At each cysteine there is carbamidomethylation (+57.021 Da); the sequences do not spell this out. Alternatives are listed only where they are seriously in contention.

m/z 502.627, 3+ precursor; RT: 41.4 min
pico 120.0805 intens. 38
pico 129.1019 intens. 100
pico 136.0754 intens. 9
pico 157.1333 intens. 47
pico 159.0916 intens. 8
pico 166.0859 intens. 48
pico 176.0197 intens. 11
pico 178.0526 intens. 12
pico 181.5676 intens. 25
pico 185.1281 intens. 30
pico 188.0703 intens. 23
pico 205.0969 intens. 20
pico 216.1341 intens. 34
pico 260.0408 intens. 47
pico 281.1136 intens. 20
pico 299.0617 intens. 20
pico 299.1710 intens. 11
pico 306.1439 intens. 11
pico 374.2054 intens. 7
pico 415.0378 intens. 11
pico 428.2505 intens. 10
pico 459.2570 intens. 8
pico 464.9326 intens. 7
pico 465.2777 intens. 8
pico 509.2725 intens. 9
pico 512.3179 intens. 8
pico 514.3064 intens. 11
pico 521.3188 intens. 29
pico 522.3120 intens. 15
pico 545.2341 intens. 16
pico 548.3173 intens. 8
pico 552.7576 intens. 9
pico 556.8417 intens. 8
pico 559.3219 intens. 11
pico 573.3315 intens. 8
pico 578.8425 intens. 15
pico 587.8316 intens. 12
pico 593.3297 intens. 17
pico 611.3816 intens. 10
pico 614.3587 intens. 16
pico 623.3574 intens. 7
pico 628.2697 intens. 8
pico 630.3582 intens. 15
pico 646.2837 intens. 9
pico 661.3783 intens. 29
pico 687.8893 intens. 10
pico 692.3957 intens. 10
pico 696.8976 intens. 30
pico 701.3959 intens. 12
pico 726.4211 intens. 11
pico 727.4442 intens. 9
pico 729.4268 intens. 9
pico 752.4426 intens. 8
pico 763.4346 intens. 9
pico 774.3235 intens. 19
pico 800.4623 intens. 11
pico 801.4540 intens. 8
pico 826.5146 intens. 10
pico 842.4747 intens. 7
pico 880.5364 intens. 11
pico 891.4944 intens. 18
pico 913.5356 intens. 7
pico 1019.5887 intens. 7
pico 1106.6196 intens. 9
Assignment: LASKSKGAAVKLADF (confidence 99%)
Modifications: none; Formula: C68H116N18O20; Calculated mass: 1504.8613 Da; Intensity explained: 39%; Backbone bonds with an ion: 11 of 14; Taxon: Homo sapiens; Precursor neutral mass: 1504.859 Da
Peak labels:
120.08,Imm-F
157.13,a2
166.09,y1
185.13,b2
281.11,y2
299.17,internal GAAV
374.21,internal ASKS
428.25,internal KLAD
464.93,y14 3+
512.32,b11-H2O 2+
521.32,b11 2+
593.33,y5
661.38,y13 2+
687.89,y14-H2O 2+
692.40,y6
696.90,y14 2+
726.42,b8-NH3
763.43,y7
891.49,y9
913.54,b10
1019.59,y10
1106.62,y11

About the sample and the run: Source organism: Homo sapiens. The peptides come from proteins digested with chymotrypsin. Acquisition: HCD on Orbitrap Eclipse.